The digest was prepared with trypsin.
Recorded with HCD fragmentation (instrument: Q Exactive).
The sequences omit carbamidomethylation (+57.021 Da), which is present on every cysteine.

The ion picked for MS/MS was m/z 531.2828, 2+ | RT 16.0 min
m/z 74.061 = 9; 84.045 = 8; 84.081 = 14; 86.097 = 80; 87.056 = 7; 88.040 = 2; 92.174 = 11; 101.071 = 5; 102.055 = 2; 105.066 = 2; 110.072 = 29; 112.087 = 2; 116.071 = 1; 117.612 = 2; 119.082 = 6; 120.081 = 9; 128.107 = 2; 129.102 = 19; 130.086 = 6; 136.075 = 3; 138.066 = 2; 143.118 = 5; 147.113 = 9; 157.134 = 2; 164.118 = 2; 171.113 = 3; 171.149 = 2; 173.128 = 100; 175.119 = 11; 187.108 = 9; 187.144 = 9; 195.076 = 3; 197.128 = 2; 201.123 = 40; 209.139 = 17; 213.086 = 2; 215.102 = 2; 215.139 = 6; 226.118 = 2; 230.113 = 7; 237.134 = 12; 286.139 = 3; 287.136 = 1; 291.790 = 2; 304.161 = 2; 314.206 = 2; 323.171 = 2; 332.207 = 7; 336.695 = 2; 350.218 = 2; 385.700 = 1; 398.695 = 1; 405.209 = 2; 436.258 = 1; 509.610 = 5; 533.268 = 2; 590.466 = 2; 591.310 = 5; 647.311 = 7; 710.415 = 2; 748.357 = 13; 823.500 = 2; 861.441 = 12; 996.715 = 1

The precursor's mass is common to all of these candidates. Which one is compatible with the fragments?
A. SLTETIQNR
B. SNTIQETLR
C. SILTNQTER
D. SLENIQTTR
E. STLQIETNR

Answer: C

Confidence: 99%
Peak annotations: 173.128 a2+; 86.097 immonium L/I; 201.123 b2+; 748.357 y6+; 861.441 y7+; 175.119 y1+; 74.061 immonium T; 187.144 internal LT-CO; 84.045 immonium E-H2O; 647.311 y5+; 87.056 immonium N; 230.113 internal QT; 215.139 internal LT; 101.071 immonium Q; 112.087 immonium R-NH3; 405.209 y3+; 314.206 b3+; 533.268 y4+; 304.161 y2+; 102.055 immonium E; 197.128 internal LT-H2O; 287.136 y2-NH3+